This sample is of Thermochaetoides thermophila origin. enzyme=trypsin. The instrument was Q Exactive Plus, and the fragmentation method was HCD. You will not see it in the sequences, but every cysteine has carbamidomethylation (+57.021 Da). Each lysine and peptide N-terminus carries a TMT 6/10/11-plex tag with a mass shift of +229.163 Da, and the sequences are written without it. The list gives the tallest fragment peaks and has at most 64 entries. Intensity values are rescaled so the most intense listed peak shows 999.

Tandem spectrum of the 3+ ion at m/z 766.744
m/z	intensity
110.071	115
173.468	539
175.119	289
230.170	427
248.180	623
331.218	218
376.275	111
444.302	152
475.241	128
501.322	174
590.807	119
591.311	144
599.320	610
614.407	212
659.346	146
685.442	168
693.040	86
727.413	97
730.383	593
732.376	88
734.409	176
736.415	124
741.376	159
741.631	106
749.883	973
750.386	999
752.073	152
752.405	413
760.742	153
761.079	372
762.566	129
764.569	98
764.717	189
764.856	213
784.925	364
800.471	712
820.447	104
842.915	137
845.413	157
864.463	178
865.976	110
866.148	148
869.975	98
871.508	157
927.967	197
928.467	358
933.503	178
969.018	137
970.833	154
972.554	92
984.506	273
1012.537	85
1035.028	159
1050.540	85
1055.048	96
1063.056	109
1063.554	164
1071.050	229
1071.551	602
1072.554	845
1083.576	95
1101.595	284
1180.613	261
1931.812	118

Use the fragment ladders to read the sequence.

Neutral mass 2297.210 Da (precursor m/z 766.744, 3+).

y ladder (C-terminus first), start = water + proton (19.018):
y1 175.119: +156.101 = R
y? 659.346: +484.227 = an unassigned stretch
y? 730.383: +71.037 = A
y? 845.413: +115.030 = D
From the last y ion to the intact peptide (MH+): 1452.80 = an unassigned stretch

Stepping through the b ions from the N-terminus, beginning from a proton (1.007):
b1 331.218: +330.211 = T with the terminal +229.16
b2 444.302: +113.084 = L/I
b3 501.322: +57.020 = G
b4 614.407: +113.085 = L/I
b5 685.442: +71.035 = A
b6 800.471: +115.029 = D
b7 871.508: +71.037 = A
b8 972.554: +101.046 = T
b9 1101.595: +129.041 = E

Across the two ladders, b 1101.595 to the complement of y 845.413: 352.22 = an unassigned stretch

What the steps support is TLGLADATE[352.22 Da]DA[484.227 Da]R; they leave the rest open. Mass does not tell L from I, so L stands for either.

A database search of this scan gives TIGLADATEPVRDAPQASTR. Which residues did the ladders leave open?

- PVR: calculated 352.222, observed 352.22
- PQAST: calculated 484.228, observed 484.227
Its calculated mass is 2297.218 Da, and the precursor gives 2297.210.

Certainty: 99%
Peaks accounted for:
175.12	y1
659.35	y6
730.38	y7
845.41	y8
599.32	y11^2
749.88	y14^2
842.92	y16^2
927.97	y18^2
984.51	y19^2
331.22	b1
444.30	b2
501.32	b3
614.41	b4
685.44	b5
800.47	b6
871.51	b7
972.55	b8
1101.60	b9
727.41	b12^2
784.93	b13^2
820.45	b14^2
1180.61	y11-17
590.81	y11-17^2
741.38	y14-17^2
760.74	parent-18^3
230.17	tag ion
591.31	y11-17^2 13C
750.39	y14^2 13C
761.08	parent-18^3 13C
928.47	y18^2 13C